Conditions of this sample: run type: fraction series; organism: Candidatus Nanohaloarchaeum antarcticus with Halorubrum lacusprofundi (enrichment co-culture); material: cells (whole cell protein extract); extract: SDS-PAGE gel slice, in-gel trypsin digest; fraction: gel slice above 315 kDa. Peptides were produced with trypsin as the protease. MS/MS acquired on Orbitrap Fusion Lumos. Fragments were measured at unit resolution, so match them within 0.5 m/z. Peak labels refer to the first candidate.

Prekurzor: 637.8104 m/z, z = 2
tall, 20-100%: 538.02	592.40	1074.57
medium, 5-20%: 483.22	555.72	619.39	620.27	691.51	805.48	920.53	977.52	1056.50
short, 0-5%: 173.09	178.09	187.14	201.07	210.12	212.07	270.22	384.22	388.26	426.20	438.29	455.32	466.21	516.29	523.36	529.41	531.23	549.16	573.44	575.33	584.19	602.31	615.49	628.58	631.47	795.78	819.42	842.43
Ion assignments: 538.02 y10++ | 1074.57 y10+ | 592.40 y5+ | 977.52 y9+ | 1056.50 y10-H2O+ | 805.48 y7+ | 920.53 y8+ | 691.51 y6+ | 270.22 a3+ | 575.33 y5-NH3+ | 173.09 a2+ | 201.07 b2+ | 602.31 y11++ | 584.19 b6+ | 388.26 y3+
Best hit: AEPGDNVGFNVR, high, 99%
Calculated mass: 1273.6051 Da
Intensity explained: 70%
Backbone bonds with an ion: 8 of 11
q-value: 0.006
Precursor neutral mass: 1273.606 Da